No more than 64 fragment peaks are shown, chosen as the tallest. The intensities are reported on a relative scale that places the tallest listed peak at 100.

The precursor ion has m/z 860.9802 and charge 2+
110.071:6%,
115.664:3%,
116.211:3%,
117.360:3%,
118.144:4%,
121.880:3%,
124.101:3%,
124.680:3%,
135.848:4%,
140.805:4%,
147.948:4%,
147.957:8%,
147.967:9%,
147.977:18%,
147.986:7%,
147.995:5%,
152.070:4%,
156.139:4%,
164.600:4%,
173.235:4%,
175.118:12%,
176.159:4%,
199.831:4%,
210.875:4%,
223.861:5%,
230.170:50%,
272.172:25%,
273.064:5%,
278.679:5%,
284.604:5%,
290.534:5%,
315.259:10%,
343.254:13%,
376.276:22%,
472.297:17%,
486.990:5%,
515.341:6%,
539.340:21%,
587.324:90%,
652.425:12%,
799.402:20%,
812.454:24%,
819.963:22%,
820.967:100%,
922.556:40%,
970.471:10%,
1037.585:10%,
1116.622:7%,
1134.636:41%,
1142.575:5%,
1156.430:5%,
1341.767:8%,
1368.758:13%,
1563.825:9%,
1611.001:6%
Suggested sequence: [+229.1629]-LEDPDGNVLYK[+229.1629], probability 99%
Mods: a TMT 6/10/11-plex tag on the N-terminus and a TMT 6/10/11-plex tag on K11
Molecular formula: C72[13C]8H127N15[15N]2O24
Precursor mass error: +0.6 ppm
Backbone bonds with an ion: 9 of 10
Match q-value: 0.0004
Source protein: Transmembrane emp24 domain-containing protein 7 (TMED7, A0A8C0Q0B4)
Protein's organism: Canis lupus
Precursor neutral mass: 1719.946 Da
Explained peaks: y(1) +K[+229.1629] 376.28, y(2) +Y 539.34, y(3) +L 652.43, y(6) +GNV 922.56, y(7) +D 1037.59, y(8) +P 1134.64, b(1) +[+229.1629]-L 343.25, b(2) +E 472.30, b(3) +D 587.32, b(5) +PD 799.40, b(7) +GN 970.47, y(8)-H2O 1116.62, a(1) 315.26, tag ion 230.17

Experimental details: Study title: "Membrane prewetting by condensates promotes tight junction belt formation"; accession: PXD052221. Biological source: Canis lupus familiaris. Sample details: strain: MDCK-II. Digested with trypsin. The instrument used was Orbitrap Fusion Lumos.